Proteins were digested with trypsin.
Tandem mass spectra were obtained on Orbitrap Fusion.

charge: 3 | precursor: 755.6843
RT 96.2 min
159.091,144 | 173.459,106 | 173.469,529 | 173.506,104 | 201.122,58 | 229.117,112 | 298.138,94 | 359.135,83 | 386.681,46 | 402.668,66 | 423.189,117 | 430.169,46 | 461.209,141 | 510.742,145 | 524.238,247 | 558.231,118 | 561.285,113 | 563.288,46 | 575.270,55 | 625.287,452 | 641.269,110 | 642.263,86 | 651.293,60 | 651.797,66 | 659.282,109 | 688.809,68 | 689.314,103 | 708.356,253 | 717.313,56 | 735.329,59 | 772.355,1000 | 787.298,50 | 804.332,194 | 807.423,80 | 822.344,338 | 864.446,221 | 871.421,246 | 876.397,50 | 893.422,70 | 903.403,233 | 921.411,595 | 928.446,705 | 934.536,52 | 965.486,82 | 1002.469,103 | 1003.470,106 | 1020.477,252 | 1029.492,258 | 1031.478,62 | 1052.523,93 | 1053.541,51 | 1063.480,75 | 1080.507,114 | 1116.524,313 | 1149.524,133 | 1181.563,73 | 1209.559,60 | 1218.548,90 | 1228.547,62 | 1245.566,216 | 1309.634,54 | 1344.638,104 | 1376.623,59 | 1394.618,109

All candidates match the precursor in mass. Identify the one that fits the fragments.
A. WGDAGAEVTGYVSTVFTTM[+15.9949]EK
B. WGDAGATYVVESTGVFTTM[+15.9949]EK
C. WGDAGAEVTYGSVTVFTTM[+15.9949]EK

B, which is WGDAGATYVVESTGVFTTM[+15.9949]EK.

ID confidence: 98%
Annotated peaks: 159.091 Imm-W; 201.122 int. VE-CO; 229.117 int. VE; 359.135 b3; 386.681 y6 2+; 423.189 y3; 430.169 b4; 524.238 y4; 558.231 b6; 561.285 y5-CH4SO; 625.287 y5; 641.269 b7-H2O; 659.282 b7; 708.356 y6-CH4SO; 772.355 y6; 804.332 b8-H2O; 807.423 y7-CH4SO; 822.344 b8; 864.446 y8-CH4SO; 871.421 y7; 903.403 b9-H2O; 921.411 b9; 928.446 y8; 1002.469 b10-H2O; 1003.470 b10-H2O M+1; 1020.477 b10; 1029.492 y9; 1031.478 y20-NH3 2+; 1052.523 y10-CH4SO; 1116.524 y10; 1149.524 b11; 1181.563 y11-CH4SO; 1218.548 b12-H2O; 1228.547 y11-NH3; 1245.566 y11; 1344.638 y12; 1376.623 b14-H2O; 1394.618 b14